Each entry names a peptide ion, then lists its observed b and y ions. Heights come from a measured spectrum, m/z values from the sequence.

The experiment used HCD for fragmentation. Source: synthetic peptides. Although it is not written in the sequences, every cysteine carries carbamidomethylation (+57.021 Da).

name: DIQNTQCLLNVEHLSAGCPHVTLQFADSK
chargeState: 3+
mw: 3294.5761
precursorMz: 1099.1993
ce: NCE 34
mz_values: [147.113, 229.118, 234.145, 349.172, 357.177, 420.209, 567.277, 808.420, 909.468, 1008.536, 1242.648, 1299.636, 1617.769]
intensity_values: [42, 55, 100, 27, 58, 34, 49, 33, 86, 41, 55, 25, 38]
label: ["y1", "b2", "y2", "y3", "b3", "y4", "y5", "y7", "y8", "y9", "y11", "b11", "y15"]

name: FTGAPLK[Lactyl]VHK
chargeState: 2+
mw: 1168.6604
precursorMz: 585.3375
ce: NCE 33
mz_values: [147.113, 249.123, 284.172, 306.145, 377.182, 383.240, 397.250, 432.769, 461.279, 511.803, 583.356, 696.440, 793.493, 864.530, 921.552, 1022.599]
intensity_values: [11, 21, 24, 25, 7, 16, 41, 5, 6, 7, 11, 8, 100, 6, 60, 12]
label: ["y1", "b2", "y2", "b3", "b4", "y3", "y6++", "y7++", "y8++", "y9++", "y4", "y5", "y6", "y7", "y8", "y9"]

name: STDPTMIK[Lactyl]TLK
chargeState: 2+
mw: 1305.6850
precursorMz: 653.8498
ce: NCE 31
mz_values: [147.113, 189.087, 260.197, 304.114, 361.245, 502.214, 502.296, 559.810, 561.361, 633.255, 674.445, 805.485, 906.533, 1003.586, 1118.613]
intensity_values: [48, 47, 24, 23, 24, 3, 85, 5, 36, 6, 55, 76, 44, 100, 39]
label: ["y1", "b2", "y2", "b3", "y3", "b5", "y8++", "y9++", "y4", "b6", "y5", "y6", "y7", "y8", "y9"]

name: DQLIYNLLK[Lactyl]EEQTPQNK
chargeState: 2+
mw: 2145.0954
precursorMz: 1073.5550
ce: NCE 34
mz_values: [147.113, 244.093, 261.156, 357.177, 389.214, 470.261, 486.267, 587.315, 633.324, 715.373, 747.367, 844.416, 860.451, 973.458, 973.535, 1173.575, 1286.659, 1399.743, 1513.786, 1676.849, 1789.933]
intensity_values: [6, 100, 16, 71, 3, 12, 79, 17, 3, 7, 3, 13, 10, 16, 2, 23, 17, 7, 9, 11, 2]
label: ["y1", "b2", "y2", "b3", "y3", "b4", "y4", "y5", "b5", "y6", "b6", "y7", "b7", "y8", "b8", "y9", "y10", "y11", "y12", "y13", "y14"]

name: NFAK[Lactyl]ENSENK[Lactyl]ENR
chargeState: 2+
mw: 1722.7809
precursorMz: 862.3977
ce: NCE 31
mz_values: [175.119, 262.119, 289.162, 333.156, 418.204, 596.265, 618.321, 662.314, 696.323, 731.842, 732.363, 776.357, 861.406, 863.389, 948.438, 1062.481, 1191.524, 1391.640, 1462.677, 1609.745]
intensity_values: [4, 5, 2, 4, 3, 1, 2, 1, 1, 1, 2, 1, 1, 100, 2, 4, 5, 2, 1, 1]
label: ["y1", "b2", "y2", "b3", "y3", "y9++", "y4", "b5", "y10++", "y11++", "y5", "b6", "y6", "b7", "y7", "y8", "y9", "y10", "y11", "y12"]

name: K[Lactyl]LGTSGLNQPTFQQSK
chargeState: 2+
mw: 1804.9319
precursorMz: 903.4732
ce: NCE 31
mz_values: [147.113, 234.145, 314.207, 362.203, 371.229, 490.262, 595.812, 616.330, 624.323, 637.330, 718.362, 729.414, 738.378, 746.873, 835.431, 843.457, 963.489, 971.516, 1068.568, 1077.532, 1169.616, 1190.616, 1247.638, 1334.670, 1435.718, 1492.739, 1605.823, 1659.834]
intensity_values: [11, 18, 34, 17, 35, 30, 1, 7, 1, 16, 1, 7, 9, 1, 100, 6, 14, 10, 1, 34, 1, 5, 15, 18, 6, 26, 1, 1]
label: ["y1", "y2", "b2", "y3", "b3", "y4", "y10++", "b6", "y11++", "y5", "y13++", "b7", "y6", "y14++", "y7", "b8", "y8", "b9", "b10", "y9", "b11", "y10", "y11", "y12", "y13", "y14", "y15", "b15"]

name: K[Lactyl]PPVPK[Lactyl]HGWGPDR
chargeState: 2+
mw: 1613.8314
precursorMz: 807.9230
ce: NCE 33
mz_values: [175.119, 298.176, 387.199, 395.229, 396.237, 412.694, 444.220, 494.297, 512.752, 561.278, 591.350, 610.812, 630.299, 659.339, 687.321, 707.865, 791.466, 824.380, 928.525, 1024.496, 1121.549, 1220.617, 1317.670, 1414.723]
intensity_values: [9, 22, 2, 22, 4, 2, 4, 24, 1, 24, 1, 3, 2, 9, 11, 71, 1, 12, 1, 3, 100, 8, 66, 5]
label: ["y1", "b2", "y3", "b3", "b6++", "y7++", "y4", "b4", "y8++", "y9++", "b5", "y10++", "y5", "y11++", "y6", "y12++", "b6", "y7", "b7", "y8", "y9", "y10", "y11", "y12"]